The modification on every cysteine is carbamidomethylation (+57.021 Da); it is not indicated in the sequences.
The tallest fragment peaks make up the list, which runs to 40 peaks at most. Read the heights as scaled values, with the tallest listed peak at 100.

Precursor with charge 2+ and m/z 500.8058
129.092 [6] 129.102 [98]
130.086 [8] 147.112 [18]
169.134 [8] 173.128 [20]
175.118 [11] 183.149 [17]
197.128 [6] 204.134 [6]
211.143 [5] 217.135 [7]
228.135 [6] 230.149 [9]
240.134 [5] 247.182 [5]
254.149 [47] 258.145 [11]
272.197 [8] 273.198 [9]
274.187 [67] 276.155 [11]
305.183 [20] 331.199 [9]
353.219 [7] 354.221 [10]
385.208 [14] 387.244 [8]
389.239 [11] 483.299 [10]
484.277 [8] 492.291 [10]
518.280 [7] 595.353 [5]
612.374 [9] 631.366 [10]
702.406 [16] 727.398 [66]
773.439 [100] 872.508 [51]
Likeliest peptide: KVAALEIEK, confident, 99%
Monoisotopic mass: 999.5964 Da
Mass error: +0.6 ppm
Share of listed intensity explained: 51%
Neutral mass: 999.597 Da
Residues the ladder does not order: none
Ions assigned:
129.102: y1-H2O+
130.086: y1-NH3+
147.112: y1+
211.143: b2-NH3+
258.145: y2-H2O+
276.155: y2+
353.219: b4-NH3+
385.208: internal AALE
389.239: y3+
492.291: prec-NH3++
518.280: y4+
612.374: b6+
631.366: y5+
702.406: y6+
773.439: y7+
872.508: y8+

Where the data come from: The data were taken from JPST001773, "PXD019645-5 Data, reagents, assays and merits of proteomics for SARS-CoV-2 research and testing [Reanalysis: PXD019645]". Enzyme used for proteolysis: trypsin. Instrument for these spectra: Orbitrap Fusion Lumos.